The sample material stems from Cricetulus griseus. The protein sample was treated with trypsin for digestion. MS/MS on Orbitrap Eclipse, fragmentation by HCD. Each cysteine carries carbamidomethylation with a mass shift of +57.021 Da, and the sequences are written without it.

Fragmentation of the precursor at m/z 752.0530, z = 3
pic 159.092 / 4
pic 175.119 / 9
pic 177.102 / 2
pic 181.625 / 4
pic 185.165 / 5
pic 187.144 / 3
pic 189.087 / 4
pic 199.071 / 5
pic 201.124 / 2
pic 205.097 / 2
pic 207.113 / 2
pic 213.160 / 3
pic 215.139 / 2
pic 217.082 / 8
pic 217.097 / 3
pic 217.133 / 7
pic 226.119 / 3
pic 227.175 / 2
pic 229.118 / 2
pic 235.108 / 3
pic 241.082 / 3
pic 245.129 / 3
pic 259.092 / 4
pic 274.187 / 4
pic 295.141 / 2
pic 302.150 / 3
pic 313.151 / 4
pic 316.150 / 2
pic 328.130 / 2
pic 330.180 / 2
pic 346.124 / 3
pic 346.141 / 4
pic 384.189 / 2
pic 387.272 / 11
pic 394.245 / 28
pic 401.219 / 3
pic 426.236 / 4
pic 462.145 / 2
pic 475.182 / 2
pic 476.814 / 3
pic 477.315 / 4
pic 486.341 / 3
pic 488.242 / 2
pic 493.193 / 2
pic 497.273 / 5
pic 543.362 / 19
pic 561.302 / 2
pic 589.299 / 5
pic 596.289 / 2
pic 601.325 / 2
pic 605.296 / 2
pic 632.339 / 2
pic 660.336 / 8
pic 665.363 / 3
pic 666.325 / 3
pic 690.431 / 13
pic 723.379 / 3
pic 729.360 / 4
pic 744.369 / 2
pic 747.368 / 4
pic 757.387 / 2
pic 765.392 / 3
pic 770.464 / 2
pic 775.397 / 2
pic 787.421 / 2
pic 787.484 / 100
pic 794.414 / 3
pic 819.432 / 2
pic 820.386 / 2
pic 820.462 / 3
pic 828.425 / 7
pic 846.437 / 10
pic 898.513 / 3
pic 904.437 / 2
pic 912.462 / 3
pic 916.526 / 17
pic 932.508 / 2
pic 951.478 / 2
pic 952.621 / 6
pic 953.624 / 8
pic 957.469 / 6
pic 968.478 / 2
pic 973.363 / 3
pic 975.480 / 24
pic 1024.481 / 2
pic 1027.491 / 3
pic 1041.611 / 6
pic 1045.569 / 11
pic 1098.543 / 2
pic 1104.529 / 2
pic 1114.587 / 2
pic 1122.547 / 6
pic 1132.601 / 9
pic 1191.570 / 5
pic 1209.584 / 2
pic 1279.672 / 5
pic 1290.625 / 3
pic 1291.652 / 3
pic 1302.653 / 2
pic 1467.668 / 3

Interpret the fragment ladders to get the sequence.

The neutral mass of the precursor (m/z 752.0530, 3+) is 2253.137 Da.

y ladder, read from the C-terminal end, beginning with water plus a proton (19.018):
y1 175.119: +156.101 = R
y2 274.187: +99.068 = V
y3 387.272: +113.085 = L/I
y4 486.341: +99.069 = V
y5 543.362: +57.021 = G
y6 690.431: +147.069 = F
y7 787.484: +97.053 = P
y8 916.526: +129.042 = E
y9 1045.569: +129.043 = E
y10 1132.601: +87.032 = S
y11 1279.672: +147.071 = F
Delta mass, final y ion to intact peptide (MH+): 974.47 = an unassigned stretch

Beginning at a proton (1.007), read the b ions from the N-terminus:
b ion 384.189: +383.182 = an unassigned stretch
b ion 497.273: +113.084 = L/I
b ion 660.336: +163.063 = Y
b ion 747.368: +87.032 = S
b ion 846.437: +99.069 = V
b ion 975.480: +129.043 = E
b ion 1122.547: +147.067 = F
b ion 1209.584: +87.037 = S
b ion 1467.668: +258.084 = maybe E + E

What the steps support is (383.182 Da)LYSVEFSEEPFGVLVR; they leave the rest open. Mass does not tell L from I, so L stands for either.

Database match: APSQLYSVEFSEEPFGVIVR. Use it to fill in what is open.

383.182 = APSQ (calculated 383.180)
Calculated mass 2253.132 Da; observed 2253.137 Da.

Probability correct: 99%
Peak labels:
y7 787.48
y7²⁺ 394.25
b9 975.48
y5 543.36
y8 916.53
y6 690.43
y3 387.27
y9 1045.57
b8 846.44
y10 1132.60
y1 175.12
b6 660.34
SE internal 217.08
b8-H2O 828.43
PF-CO internal 217.13
b9-H2O 957.47
b10 1122.55
b11-H2O 1191.57
b5 497.27
VI-CO internal 185.17
PSQLY internal 589.30
SE-H2O internal 199.07
y11 1279.67
PSQ internal 313.15
b7 747.37
EE internal 259.09
b7-H2O 729.36
y2 274.19
PSQL internal 426.24
SE-CO internal 189.09
SEE internal 346.12
EE-H2O internal 241.08
FS-H2O internal 217.10
PF internal 245.13
y8-H2O 898.51
b13 1467.67
FS internal 235.11
PFG internal 302.15
VI internal 213.16
y4 486.34
PFGV internal 401.22
b4 384.19
FG internal 205.10
b10-H2O 1104.53
y10-H2O 1114.59
SVE internal 316.15
VE internal 229.12
a6 632.34
FS-CO internal 207.11
EFSE internal 493.19
b11 1209.58
FG-CO internal 177.10
PSQ-H2O internal 295.14
y7-NH3 770.46
Likely also present: LSFEDFVTMTASR, charge 2, m/z 752.36; its peaks: b2 201.12, y6 666.33, y7 765.39, y8 912.46, y9 1027.49